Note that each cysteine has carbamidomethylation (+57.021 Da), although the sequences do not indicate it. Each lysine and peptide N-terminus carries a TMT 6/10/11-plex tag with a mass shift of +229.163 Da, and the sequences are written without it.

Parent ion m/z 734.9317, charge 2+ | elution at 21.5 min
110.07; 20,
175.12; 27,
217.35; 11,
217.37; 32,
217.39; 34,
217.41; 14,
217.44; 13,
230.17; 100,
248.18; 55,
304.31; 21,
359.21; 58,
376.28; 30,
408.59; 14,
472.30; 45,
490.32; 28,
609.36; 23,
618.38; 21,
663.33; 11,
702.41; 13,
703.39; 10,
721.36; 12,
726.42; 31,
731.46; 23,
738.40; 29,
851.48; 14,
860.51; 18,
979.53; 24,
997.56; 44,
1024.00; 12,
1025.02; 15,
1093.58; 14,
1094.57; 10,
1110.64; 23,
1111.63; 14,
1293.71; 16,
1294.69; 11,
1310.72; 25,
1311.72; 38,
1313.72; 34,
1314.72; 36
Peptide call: EIHELQNK (confidence 99%)
Molecular formula: C59[13C]8H111N15[15N]2O19
Monoisotopic mass: 1467.8451 Da
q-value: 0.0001
Residues the ladder does not order: none
Matched peaks: intact tag = 230.17; b1 = 359.21; b2 = 472.30; y6 = 997.56; prec-NH3^2+ = 726.42; y1 = 376.28; b4 = 738.40; y2 = 490.32; b6 = 979.53; y7 = 1110.64; b3 = 609.36; y4 = 731.46; y3 = 618.38; immonium H = 110.07; y5 = 860.51; b7 = 1093.58; b5 = 851.48

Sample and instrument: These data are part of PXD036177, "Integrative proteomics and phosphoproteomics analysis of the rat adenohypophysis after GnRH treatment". Taxonomy: Rattus norvegicus. The sample: material: adenohypophysis; multiplexed conditions: negative control and GnRH (gonadorelin) treated. Protease: trypsin. The mass spectrometer used was Q Exactive HF, with HCD as the fragmentation method.